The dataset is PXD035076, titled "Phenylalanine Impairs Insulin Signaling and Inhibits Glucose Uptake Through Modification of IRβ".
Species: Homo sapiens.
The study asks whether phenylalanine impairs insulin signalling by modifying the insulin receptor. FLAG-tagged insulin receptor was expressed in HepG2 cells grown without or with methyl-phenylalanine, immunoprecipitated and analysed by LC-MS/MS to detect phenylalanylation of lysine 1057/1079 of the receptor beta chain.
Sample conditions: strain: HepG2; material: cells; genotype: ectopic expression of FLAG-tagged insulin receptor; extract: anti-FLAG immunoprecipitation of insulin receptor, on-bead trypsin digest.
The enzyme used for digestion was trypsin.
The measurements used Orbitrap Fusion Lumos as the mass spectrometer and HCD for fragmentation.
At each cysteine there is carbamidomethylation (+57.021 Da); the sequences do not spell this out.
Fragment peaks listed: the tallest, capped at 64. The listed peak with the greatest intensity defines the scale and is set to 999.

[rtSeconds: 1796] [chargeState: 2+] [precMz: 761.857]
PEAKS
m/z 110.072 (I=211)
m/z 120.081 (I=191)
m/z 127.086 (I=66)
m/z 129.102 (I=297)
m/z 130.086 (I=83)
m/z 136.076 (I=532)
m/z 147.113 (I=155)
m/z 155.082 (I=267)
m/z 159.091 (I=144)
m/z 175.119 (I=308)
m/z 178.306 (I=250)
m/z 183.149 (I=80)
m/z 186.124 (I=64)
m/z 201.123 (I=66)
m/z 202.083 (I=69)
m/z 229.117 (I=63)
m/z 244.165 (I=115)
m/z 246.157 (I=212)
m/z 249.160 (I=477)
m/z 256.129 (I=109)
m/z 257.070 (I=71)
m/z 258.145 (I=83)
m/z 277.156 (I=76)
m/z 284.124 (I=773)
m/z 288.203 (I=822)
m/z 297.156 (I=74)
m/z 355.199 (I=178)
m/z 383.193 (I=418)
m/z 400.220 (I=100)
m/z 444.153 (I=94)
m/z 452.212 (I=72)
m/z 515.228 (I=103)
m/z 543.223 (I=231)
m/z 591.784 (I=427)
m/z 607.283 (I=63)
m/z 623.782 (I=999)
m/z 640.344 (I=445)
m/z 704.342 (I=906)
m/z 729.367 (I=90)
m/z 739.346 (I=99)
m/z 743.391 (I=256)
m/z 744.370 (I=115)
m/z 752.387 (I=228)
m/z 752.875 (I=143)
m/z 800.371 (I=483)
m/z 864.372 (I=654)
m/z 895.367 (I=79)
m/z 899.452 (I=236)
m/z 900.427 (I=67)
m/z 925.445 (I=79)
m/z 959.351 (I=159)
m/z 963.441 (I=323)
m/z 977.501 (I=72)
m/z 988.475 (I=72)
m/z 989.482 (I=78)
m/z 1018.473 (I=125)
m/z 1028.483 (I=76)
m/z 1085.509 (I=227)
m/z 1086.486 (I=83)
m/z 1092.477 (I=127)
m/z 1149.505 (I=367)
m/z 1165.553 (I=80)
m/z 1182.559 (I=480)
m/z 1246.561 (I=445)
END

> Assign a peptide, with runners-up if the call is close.
LYPGEVCPGM[Oxidation]DIR (strong)

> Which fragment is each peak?
127.086 [int. PG-CO], 136.076 [immonium Y], 155.082 [int. PG], 175.119 [y1], 201.123 [int. EV-CO], 229.117 [int. EV], 249.160 [a2], 277.156 [b2], 284.124 [int. PGE], 288.203 [y2], 383.193 [int. PGEV], 543.223 [int. PGEVC], 591.784 [y11-CH4SO++], 607.283 [y5], 623.782 [y11++], 640.344 [y6-CH4SO], 704.342 [y6], 800.371 [y7-CH4SO], 864.372 [y7], 963.441 [y8], 1028.483 [y9-CH4SO], 1085.509 [y10-CH4SO], 1092.477 [y9], 1149.505 [y10], 1182.559 [y11-CH4SO], 1246.561 [y11]

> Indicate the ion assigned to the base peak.
Peak m/z 623.782 -> y11++: the last 11 residues (PGEVCPGMDIR), charge 2+.

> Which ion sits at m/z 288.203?
m/z 288.203 is due to y2, that is, the last 2 residues (IR), charge 1+.

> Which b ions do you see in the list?
b2.

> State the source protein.
Insulin receptor (INSR, P06213), residues 29 to 41.